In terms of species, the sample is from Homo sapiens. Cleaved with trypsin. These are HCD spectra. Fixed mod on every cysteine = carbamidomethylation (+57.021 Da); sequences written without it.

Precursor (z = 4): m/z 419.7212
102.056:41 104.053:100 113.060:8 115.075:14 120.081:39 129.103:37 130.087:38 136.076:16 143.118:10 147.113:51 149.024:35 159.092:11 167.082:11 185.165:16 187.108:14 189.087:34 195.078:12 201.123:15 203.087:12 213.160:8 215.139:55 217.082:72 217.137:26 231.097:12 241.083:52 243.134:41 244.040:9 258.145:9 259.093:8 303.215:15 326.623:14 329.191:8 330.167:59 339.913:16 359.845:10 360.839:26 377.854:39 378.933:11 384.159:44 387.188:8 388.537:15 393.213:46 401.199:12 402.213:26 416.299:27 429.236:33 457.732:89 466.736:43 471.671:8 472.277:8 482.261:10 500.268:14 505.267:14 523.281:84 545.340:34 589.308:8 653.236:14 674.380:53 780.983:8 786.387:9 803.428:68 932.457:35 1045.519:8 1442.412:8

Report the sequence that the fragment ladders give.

A neutral mass of 1674.856 Da follows from the precursor at m/z 419.7212 with charge 4+.

Stepping through the y ions from the C-terminus, beginning from water plus a proton (19.018):
y1 147.113: +128.095 = K
y2 303.215: +156.102 = R
y3 416.299: +113.084 = L/I
y4 545.340: +129.041 = E
y5 674.380: +129.040 = E
y6 803.428: +129.048 = E
y7 932.457: +129.029 = E
End of the y ladder to MH+: 743.41 = an unresolved gap

Starting from a proton (1.007), the b series reads from the N-terminus:
b2 217.082: +216.075 = a gap (could be D + T, or E + S, in either order)
b3 330.167: +113.085 = L/I
b4 429.236: +99.069 = V
b5 500.268: +71.032 = A

Across the two ladders, b 500.268 to the complement of y 932.457: 244.15 = an unresolved gap

From these steps alone: <216.075>LVA<244.15>EEEELRK. L = Leu or Ile.

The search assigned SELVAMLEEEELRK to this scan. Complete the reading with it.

SE weighs 216.075, for the gap of 216.075.
ML weighs 244.125, for the gap of 244.15.
Calculated mass 1674.850 Da; observed 1674.856 Da.

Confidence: confident
Assignments: 104.053: imm M | 457.732: y7-18^2 | 523.281: y8^2 | 217.082: b2 | 803.428: y6 | 330.167: b3 | 215.139: int EL-28 | 674.380: y5 | 241.083: int EE-18 | 147.113: y1 | 393.213: y6-18^2 | 466.736: y7^2 | 243.134: int EL | 102.056: imm E | 130.087: y1-17 | 129.103: y1-18 | 932.457: y7 | 189.087: a2 | 545.340: y4 | 429.236: b4 | 416.299: y3 | 402.213: y6^2 | 185.165: int LV-28 | 303.215: y2 | 500.268: b5 | 203.087: int AM | 231.097: int EE-28 | 482.261: b5-18 | 259.093: int EE | 472.277: a5 | 213.160: int LV